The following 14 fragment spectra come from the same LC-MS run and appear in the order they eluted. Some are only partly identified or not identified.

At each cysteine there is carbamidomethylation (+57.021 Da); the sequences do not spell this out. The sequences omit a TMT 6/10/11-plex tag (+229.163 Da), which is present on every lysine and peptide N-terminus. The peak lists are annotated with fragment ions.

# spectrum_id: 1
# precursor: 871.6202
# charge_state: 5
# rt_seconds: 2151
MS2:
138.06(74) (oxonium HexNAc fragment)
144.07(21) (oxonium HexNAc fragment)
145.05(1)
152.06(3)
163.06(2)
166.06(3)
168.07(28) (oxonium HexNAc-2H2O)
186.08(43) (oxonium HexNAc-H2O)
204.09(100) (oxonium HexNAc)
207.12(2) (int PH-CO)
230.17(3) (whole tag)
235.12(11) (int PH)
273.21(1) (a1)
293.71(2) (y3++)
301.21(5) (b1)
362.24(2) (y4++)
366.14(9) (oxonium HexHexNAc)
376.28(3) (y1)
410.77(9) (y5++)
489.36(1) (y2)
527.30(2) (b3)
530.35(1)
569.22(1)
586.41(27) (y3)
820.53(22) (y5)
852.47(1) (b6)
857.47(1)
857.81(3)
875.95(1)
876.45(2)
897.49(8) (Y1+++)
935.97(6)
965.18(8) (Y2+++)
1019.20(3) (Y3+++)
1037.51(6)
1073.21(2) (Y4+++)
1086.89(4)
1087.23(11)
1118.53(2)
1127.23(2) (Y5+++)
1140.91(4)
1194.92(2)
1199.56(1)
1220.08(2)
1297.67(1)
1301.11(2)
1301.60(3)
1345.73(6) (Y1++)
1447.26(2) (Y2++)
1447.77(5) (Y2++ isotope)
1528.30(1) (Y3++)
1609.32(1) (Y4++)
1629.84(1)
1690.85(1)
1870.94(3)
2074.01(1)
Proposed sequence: APEPVEIREN(+1866.69)STDPHPIK
Chance of being right: 90%
Calculated monoisotopic mass: 4353.0410 Da
Protein match: Cadherin-17 (Cdh17, Q9R100)
Position in protein: 240-257
Residues the ladder does not order: P2-E3, P4-E6, I7-D13

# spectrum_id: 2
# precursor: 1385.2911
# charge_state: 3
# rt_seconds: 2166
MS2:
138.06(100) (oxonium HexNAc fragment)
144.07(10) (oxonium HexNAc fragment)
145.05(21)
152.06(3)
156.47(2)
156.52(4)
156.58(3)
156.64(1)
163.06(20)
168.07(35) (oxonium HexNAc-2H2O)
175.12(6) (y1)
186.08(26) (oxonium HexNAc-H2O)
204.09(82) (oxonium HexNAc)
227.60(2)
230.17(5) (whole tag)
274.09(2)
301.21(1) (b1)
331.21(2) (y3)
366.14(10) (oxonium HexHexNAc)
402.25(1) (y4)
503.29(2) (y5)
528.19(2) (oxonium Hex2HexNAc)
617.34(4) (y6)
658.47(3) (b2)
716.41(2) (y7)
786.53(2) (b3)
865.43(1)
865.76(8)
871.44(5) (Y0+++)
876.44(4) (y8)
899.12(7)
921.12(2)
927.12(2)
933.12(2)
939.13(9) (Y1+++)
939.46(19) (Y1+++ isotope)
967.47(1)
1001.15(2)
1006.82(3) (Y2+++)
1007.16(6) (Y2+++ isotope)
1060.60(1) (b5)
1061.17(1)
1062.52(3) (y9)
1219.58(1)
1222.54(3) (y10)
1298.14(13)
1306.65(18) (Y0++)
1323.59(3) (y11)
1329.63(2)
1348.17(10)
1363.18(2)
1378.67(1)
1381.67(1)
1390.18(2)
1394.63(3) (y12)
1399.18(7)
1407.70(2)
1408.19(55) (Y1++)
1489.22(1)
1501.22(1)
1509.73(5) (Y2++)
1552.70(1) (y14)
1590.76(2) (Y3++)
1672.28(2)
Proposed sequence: AKQCNGTATCWCVNTAGVR with an N-glycan of about 1541 Da, composition not settled, taking the precursor as the M+1 isotope peak
Chance of being right: 90%

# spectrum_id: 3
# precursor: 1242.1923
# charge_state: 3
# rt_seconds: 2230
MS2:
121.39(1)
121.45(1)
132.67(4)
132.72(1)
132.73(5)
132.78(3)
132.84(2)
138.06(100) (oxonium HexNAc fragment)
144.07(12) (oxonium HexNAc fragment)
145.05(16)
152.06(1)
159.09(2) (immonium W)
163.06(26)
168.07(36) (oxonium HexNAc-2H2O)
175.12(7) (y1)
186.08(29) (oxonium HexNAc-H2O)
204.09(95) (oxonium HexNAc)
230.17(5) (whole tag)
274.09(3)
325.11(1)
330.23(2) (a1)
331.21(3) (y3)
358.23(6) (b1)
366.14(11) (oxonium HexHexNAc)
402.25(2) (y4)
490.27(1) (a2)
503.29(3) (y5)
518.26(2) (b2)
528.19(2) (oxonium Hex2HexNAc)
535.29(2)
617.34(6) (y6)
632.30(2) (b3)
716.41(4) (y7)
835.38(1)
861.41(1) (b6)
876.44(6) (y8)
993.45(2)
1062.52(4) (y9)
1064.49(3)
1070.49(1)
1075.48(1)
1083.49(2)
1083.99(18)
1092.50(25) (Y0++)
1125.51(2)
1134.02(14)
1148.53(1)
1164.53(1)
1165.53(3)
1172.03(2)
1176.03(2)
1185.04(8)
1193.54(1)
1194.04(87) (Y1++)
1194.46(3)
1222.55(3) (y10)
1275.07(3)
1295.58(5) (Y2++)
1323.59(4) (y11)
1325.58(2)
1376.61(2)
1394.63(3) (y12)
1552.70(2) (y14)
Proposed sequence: QCNGTATCWCVNTAGVR plus an N-glycan near 1541 Da; its composition is open
Chance of being right: 90%

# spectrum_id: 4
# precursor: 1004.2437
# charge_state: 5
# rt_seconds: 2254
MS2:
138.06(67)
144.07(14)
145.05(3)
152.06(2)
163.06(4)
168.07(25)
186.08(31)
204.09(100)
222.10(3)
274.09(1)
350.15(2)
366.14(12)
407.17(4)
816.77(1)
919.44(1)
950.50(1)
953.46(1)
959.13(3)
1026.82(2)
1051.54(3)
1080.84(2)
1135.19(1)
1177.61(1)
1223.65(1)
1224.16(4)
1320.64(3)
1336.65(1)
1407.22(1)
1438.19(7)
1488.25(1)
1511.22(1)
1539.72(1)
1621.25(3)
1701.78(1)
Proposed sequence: no confident match

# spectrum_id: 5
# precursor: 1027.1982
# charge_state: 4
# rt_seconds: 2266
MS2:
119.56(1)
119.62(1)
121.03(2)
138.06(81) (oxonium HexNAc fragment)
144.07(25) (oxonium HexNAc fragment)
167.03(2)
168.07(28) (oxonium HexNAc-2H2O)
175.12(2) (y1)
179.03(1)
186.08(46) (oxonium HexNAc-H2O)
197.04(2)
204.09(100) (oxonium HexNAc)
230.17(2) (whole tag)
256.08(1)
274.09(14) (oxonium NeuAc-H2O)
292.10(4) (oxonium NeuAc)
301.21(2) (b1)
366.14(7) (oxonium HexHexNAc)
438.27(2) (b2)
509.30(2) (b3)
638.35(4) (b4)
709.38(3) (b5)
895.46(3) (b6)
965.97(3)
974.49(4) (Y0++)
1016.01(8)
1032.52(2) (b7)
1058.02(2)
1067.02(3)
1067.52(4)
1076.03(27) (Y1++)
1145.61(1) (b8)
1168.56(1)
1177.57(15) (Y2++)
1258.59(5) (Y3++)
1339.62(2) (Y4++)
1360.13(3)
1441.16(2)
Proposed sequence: AHAEAWHLYN(+2157.78)STYR
Chance of being right: 90%
Calculated monoisotopic mass: 4104.7420 Da
Protein match: Lactase/phlorizin hydrolase (Lct, F8VPT3)
Position in protein: 1578-1591
Residues the ladder does not order: Y9-Y13

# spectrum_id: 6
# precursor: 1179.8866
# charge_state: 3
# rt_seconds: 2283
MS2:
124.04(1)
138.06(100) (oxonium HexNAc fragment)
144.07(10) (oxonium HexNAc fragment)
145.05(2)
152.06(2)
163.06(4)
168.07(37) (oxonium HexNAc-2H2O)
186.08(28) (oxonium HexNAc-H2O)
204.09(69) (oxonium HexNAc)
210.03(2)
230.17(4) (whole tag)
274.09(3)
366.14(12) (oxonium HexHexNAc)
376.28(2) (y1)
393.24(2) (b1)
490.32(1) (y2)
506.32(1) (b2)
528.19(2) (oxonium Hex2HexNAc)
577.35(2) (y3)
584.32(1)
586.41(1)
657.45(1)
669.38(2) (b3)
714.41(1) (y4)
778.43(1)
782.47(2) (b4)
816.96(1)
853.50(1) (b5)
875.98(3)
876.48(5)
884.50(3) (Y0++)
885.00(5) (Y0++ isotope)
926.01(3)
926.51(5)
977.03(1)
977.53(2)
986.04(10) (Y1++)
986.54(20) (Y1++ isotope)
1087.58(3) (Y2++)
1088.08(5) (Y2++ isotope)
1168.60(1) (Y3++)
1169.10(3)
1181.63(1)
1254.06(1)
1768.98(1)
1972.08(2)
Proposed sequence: YLYLASNHSNK, glycosylated (about 1769 Da of glycan, composition uncertain), taking the precursor as the M+1 isotope peak
Chance of being right: 90%

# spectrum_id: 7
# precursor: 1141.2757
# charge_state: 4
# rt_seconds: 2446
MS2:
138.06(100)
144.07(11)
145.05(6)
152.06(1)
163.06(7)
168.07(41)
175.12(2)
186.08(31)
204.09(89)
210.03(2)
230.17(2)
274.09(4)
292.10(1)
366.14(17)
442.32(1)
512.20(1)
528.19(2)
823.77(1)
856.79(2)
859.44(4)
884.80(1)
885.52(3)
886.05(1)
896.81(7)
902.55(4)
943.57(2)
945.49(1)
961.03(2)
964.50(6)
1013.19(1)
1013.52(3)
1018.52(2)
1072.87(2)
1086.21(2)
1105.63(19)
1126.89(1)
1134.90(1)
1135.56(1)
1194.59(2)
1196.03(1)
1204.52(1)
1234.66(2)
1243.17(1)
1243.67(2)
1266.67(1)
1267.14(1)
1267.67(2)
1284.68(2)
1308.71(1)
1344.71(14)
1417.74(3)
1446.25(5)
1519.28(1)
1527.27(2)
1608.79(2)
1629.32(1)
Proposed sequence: not identified

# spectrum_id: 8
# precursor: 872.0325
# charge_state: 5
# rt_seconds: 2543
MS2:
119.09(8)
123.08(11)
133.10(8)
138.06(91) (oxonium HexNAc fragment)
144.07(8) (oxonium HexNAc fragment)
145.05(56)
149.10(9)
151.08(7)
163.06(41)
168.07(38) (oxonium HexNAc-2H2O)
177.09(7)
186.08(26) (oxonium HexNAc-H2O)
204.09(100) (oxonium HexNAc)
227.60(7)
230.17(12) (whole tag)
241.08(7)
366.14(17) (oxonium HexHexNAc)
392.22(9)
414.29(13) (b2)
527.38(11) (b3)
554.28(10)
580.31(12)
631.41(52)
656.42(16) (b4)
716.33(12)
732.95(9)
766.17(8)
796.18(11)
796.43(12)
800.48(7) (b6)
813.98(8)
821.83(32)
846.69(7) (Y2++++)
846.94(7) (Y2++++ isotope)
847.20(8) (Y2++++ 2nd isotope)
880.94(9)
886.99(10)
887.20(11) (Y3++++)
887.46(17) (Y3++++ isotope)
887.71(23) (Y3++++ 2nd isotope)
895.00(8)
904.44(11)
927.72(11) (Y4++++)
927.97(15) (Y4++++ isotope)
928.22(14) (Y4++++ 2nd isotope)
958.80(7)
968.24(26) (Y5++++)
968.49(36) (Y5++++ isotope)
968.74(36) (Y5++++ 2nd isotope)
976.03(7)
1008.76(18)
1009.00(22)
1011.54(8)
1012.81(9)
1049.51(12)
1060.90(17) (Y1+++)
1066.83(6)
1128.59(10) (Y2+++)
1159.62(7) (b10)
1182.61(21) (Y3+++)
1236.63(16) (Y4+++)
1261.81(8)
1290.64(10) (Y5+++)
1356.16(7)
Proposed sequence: AILESGSSNAPWAVKHPEEARNR, glycosylated (about 1379 Da of glycan, composition uncertain)
Chance of being right: 90%

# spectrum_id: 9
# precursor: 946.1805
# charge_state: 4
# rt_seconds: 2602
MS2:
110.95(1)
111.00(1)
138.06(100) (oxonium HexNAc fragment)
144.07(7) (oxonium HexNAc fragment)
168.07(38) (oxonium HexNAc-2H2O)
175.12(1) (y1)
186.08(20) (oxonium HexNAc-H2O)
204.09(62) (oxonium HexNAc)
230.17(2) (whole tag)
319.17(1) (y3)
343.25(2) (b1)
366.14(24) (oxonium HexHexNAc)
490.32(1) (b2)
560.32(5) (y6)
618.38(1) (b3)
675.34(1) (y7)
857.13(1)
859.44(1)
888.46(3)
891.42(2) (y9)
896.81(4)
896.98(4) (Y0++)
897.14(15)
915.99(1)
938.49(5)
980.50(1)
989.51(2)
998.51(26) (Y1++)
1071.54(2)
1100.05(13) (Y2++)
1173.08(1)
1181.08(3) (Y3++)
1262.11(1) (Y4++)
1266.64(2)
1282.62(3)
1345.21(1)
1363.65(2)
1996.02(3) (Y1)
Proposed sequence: IFQANVSEDAAVGSR with an N-glycan of about 1988 Da, composition not settled, taking the precursor as the M+1 isotope peak
Chance of being right: 90%

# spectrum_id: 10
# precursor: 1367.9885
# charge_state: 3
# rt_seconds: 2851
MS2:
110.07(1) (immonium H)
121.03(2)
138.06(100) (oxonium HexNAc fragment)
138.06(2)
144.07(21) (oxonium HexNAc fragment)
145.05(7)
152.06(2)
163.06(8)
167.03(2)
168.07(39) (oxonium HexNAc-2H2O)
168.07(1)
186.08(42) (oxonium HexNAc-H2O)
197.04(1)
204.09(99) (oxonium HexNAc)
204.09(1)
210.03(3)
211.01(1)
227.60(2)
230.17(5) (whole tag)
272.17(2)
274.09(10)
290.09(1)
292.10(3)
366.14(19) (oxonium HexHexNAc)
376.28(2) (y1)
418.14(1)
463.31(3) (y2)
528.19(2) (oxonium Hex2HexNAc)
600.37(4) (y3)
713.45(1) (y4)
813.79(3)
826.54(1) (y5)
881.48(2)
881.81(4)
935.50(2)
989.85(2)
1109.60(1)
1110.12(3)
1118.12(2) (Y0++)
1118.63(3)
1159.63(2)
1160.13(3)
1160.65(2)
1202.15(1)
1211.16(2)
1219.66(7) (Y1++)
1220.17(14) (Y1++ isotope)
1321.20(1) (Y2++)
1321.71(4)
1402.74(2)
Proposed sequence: FTCNQTTDVIIIHSK with an N-glycan of about 1867 Da, composition not settled
Chance of being right: 90%

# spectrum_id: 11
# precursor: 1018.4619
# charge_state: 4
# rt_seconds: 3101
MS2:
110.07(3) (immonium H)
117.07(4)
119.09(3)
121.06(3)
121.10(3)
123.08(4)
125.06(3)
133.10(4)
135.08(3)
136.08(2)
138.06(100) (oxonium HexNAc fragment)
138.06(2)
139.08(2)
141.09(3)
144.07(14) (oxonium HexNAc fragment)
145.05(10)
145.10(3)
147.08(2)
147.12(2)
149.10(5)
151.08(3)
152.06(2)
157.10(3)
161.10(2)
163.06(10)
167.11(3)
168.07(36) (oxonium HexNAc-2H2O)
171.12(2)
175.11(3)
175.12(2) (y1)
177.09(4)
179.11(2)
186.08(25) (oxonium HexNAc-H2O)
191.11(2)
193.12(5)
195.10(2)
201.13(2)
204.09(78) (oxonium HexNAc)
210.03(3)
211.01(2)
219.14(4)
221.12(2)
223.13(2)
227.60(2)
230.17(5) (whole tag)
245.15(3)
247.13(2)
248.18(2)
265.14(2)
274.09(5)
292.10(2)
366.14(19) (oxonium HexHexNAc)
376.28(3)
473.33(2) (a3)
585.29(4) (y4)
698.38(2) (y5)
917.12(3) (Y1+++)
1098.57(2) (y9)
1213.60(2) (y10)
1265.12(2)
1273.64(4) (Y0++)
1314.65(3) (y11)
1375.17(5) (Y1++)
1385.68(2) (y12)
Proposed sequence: TVANLSGCEATDSEALIHCLR, glycosylated (about 1525 Da of glycan, composition uncertain)
Chance of being right: 90%

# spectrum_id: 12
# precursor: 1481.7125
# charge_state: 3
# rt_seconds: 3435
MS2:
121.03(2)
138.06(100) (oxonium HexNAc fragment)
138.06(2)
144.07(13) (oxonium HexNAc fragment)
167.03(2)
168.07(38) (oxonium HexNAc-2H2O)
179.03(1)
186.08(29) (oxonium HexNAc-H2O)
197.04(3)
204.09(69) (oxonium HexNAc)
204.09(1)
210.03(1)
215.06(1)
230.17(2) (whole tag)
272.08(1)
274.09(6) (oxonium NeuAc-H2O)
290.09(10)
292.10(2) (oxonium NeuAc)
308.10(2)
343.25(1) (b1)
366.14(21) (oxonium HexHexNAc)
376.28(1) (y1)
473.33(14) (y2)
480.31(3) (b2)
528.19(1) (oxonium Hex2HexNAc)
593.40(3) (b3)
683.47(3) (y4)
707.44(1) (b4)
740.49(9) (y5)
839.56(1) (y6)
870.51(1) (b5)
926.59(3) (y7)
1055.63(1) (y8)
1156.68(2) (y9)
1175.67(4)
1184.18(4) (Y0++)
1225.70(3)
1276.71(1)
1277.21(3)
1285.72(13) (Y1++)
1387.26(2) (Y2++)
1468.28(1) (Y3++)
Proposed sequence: LHINYNNLTESVGPLPK with an N-glycan of about 2076 Da, composition not settled
Chance of being right: 90%

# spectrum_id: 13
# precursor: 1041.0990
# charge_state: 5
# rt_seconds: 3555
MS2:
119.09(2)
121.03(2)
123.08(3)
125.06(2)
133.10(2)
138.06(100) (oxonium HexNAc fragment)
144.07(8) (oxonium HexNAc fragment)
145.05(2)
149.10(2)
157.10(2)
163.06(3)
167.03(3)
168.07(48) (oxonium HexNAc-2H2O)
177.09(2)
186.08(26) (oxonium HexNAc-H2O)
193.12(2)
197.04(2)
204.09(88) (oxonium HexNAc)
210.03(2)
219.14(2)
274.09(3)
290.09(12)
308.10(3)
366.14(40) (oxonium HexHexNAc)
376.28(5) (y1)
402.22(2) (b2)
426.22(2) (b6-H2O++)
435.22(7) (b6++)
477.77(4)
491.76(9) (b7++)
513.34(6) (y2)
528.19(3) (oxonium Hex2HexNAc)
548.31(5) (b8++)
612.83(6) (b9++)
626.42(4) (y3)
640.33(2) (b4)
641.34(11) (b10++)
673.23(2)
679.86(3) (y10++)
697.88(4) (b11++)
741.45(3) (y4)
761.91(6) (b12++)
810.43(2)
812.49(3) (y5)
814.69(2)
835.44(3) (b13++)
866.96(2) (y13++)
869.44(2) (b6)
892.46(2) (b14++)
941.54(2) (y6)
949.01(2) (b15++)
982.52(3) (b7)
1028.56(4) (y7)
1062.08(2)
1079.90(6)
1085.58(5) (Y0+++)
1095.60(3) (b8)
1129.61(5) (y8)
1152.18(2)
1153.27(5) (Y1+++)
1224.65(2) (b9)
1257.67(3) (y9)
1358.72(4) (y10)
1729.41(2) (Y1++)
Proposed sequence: GDTHTQILEGLQFNLTQTSEADIHK carrying about 1947 Da of N-glycan of unsettled composition
Chance of being right: 90%

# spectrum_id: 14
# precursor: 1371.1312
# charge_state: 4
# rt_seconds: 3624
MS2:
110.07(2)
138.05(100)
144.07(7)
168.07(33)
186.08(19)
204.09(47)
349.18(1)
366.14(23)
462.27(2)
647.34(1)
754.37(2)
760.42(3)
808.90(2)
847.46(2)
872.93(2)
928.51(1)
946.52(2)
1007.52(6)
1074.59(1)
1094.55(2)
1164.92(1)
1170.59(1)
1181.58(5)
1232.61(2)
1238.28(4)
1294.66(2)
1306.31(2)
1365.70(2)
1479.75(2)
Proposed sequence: none found

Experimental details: Sample: Mus musculus. RIPA lysis, acetone precipitation, reduction/alkylation, trypsin digestion, TMT11plex labelling per tissue (5 male, 5 female, pooled reference), ZIC-HILIC glycopeptide enrichment; nanoLC on Aurora column, Orbitrap Exploris 240, positive DDA, stepped HCD for glycopeptides. Experimental condition: strain: C57BL/6N; material: small intestine; extract: glycopeptide enriched (ZIC-HILIC); sex: 5 male and 5 female mice plus pooled reference in one TMT set. The proteins had been digested by trypsin. Recorded with HCD fragmentation (instrument: Orbitrap Exploris 240).